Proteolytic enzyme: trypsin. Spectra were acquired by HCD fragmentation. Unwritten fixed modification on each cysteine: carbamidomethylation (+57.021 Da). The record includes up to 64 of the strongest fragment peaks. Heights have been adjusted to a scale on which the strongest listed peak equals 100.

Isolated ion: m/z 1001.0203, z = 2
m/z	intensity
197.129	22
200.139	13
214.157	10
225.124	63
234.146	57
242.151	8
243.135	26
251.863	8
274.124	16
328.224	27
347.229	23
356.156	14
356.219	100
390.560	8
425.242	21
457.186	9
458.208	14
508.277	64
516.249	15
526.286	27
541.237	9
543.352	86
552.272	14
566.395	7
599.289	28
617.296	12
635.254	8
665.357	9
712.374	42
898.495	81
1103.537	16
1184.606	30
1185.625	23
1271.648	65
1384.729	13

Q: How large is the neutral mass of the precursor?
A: Using (m/z − 1.00728) × 2, the mass is 2000.026 Da.

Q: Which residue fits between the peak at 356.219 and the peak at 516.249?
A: Difference 160.030, in line with cysteine (C) with carbamidomethylation (residue mass 160.031).

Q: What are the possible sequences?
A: (ac)-SIICTISGQTPEEPVISK 99%

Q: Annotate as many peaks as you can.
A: 197.129 -> PV internal, 225.124 -> b2-H2O, 234.146 -> y2, 243.135 -> b2, 274.124 -> IC internal, 328.224 -> a3, 347.229 -> y3, 356.219 -> b3, 516.249 -> b4, 543.352 -> y5, 599.289 -> b5-H2O, 617.296 -> b5, 712.374 -> b6-H2O, 898.495 -> y8, 1103.537 -> b10, 1184.606 -> y11, 1271.648 -> y12, 1384.729 -> y13

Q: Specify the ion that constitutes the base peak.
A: Ion: b3. m/z: 356.219. Corresponds to the first 3 residues (SII), charge 1+.

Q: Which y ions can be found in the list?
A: y2, y3, y5, y8, y11, y12 and y13.

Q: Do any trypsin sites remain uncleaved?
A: No.